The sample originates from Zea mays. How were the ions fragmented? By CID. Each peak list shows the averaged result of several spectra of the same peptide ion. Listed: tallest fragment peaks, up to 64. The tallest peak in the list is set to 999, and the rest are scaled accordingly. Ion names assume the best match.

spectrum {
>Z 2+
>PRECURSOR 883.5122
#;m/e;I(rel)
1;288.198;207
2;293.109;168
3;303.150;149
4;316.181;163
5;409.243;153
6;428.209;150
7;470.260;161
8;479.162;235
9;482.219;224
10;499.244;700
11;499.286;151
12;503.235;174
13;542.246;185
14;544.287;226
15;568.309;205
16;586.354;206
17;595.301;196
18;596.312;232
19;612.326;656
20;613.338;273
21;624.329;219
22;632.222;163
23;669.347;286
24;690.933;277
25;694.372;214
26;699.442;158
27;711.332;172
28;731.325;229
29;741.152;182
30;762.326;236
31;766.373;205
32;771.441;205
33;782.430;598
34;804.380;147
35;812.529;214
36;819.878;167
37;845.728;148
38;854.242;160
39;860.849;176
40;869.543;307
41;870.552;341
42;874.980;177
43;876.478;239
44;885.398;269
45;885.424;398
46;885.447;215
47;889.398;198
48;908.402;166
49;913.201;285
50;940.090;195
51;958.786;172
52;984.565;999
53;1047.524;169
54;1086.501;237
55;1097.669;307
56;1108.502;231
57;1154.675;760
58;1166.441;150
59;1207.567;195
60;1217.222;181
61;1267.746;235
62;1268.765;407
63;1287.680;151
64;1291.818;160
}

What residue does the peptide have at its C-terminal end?
Arginine, i.e. R.

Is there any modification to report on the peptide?
No modification to report.

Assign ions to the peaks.
984.565 → y9
1154.675 → y11
499.244 → b5
612.326 → b6
782.430 → b8
870.552 → y8 M+1
869.543 → y8
1097.669 → y10
669.347 → b7
690.933 → y13^2+
613.338 → b6 M+1
1267.746 → y12
482.219 → b5-17
812.529 → y7
288.198 → y2
586.354 → y5
595.301 → b6-17
874.980 → prec-17^2+
470.260 → int(NELI)
699.442 → y6
428.209 → int(ANEL)

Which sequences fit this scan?
AANELIGIDGILNAIIR
Certainty: 99%

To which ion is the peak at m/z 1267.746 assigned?
m/z 1267.746 is due to y12, that is, the last 12 residues (IGIDGILNAIIR), charge 1+.

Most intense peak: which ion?
m/z 984.565 is labelled y9, which refers to the last 9 residues (DGILNAIIR), charge 1+.

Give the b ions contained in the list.
b5, b6, b7 and b8.

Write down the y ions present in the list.
y2, y5, y6, y7, y8, y9, y10, y11, y12 and y13.